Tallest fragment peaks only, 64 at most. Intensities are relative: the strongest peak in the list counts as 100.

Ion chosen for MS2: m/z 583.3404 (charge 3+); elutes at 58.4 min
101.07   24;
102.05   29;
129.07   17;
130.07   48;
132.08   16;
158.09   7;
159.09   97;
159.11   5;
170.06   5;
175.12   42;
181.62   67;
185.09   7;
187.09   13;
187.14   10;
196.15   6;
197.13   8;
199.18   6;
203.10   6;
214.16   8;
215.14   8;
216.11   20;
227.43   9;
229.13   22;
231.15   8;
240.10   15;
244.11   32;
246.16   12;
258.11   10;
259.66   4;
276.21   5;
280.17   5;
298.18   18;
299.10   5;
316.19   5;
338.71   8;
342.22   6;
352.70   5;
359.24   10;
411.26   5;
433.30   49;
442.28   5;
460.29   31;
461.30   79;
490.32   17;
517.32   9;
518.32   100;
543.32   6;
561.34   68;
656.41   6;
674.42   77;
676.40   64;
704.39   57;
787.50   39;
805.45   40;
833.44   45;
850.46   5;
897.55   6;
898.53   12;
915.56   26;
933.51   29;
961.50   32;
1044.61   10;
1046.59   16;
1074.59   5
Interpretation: [iTRAQ8plex]-GSLNEQIALVLMR
Estimated confidence: 95%
PTMs: an iTRAQ 8-plex tag on the N-terminus; Formula: C69[13C]7H134N21[15N]O22S; Monoisotopic mass: 1746.9969 Da; Matched intensity: 24%; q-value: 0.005; Precursor neutral mass: 1746.999 Da
Identified fragments: y1 = 175.12 | y4 = 518.32 | y4(2+) = 259.66 | b4 = 676.40 | b5 = 805.45 | b6 = 933.51 | b7 = 1046.59 | y1-17 = 158.09 | immonium Q = 101.07 | immonium E = 102.05

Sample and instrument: The sample was obtained from Capra hircus. Proteolysis was carried out with trypsin. Tandem mass spectra were obtained on Q Exactive HF.